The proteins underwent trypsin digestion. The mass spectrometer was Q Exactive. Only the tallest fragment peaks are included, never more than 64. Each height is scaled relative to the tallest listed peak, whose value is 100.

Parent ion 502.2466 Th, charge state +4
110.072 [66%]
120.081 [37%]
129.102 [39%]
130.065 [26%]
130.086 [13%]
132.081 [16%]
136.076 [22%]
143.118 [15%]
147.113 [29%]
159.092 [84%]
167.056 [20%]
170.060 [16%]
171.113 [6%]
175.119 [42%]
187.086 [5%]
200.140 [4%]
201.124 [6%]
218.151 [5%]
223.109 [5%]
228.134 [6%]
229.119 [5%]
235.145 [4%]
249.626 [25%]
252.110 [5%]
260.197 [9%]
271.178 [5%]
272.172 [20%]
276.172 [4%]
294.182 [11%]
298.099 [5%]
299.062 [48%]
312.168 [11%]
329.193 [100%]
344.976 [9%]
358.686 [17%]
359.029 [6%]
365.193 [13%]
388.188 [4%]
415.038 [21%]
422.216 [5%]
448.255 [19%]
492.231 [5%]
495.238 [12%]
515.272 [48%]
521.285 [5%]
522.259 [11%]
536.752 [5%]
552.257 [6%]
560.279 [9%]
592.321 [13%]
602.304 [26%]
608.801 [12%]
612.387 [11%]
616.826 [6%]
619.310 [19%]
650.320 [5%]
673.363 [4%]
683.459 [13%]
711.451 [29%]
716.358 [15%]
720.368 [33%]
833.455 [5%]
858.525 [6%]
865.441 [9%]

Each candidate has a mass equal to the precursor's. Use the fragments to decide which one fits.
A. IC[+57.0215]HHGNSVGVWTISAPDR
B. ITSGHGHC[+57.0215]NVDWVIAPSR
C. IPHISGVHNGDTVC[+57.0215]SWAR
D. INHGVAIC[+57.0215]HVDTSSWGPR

It is D, INHGVAIC[+57.0215]HVDTSSWGPR.

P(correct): 99%
Labelled peaks:
imm H	110.072
internal-VA-CO	143.118
imm W	159.092
internal-VA	171.113
y1	175.119
a2	200.140
b2	228.134
y4-NH3 2+	249.626
internal-NH	252.110
y2	272.172
internal-C[+57.0215]H	298.099
y3-NH3	312.168
y3	329.193
b3	365.193
b4	422.216
y4	515.272
b5	521.285
b6	592.321
y5	602.304
b11 2+	608.801
b12-H2O 2+	650.320
b8	865.441